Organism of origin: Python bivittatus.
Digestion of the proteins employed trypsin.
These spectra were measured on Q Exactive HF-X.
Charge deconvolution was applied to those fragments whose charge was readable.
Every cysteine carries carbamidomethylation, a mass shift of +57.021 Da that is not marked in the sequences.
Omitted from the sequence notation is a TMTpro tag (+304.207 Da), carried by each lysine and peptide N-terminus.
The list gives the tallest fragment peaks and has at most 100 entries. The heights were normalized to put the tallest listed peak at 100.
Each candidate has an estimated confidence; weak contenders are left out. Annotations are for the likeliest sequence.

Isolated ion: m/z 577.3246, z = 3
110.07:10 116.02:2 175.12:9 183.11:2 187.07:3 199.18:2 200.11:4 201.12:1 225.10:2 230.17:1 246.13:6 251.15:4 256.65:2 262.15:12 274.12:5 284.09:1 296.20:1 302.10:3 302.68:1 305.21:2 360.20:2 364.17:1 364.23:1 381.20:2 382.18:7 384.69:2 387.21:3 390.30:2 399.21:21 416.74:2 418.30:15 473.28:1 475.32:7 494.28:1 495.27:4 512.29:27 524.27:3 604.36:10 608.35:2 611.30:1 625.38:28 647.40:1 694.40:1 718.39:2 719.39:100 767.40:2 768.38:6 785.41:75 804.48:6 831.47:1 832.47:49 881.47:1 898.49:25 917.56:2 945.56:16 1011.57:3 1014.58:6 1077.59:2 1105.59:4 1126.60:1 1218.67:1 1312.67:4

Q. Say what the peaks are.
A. [(175.12, "y1+"), (262.15, "y2+"), (399.21, "y3+"), (200.11, "y3++"), (512.29, "y4+"), (256.65, "y4++"), (625.38, "y5+"), (785.41, "y6+"), (898.49, "y7+"), (1011.57, "y8+"), (1126.60, "y9+"), (1312.67, "y11+"), (418.30, "b1+"), (475.32, "b2+"), (604.36, "b3+"), (719.39, "b4+"), (832.47, "b5+"), (945.56, "b6+"), (1105.59, "b7+"), (1218.67, "b8+"), (381.20, "y3-H2O+"), (382.18, "y3-NH3+"), (494.28, "y4-H2O+"), (495.27, "y4-NH3+"), (608.35, "y5-NH3+"), (767.40, "y6-H2O+"), (768.38, "y6-NH3+"), (384.69, "y6-NH3++"), (881.47, "y7-NH3+"), (390.30, "a1+"), (804.48, "a5+"), (917.56, "a6+"), (1077.59, "a7+"), (187.07, "int GE"), (225.10, "int HS"), (246.13, "int LC-CO"), (251.15, "int LH"), (274.12, "int LC"), (284.09, "int GED-H2O"), (302.10, "int GED"), (364.23, "int LLH"), (387.21, "int LLC"), (524.27, "int CLLH"), (110.07, "H immonium"), (305.21, "cleaved tag")]

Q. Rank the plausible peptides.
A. LGEDLLCLLHSR
How sure: high

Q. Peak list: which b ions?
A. b1, b2, b3, b4, b5, b6, b7 and b8.

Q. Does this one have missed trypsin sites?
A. No.

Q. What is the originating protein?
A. Inositol 1,4,5-trisphosphate receptor-interacting protein (ITPRIP, A0A9F2RBW4), residues 260 to 271.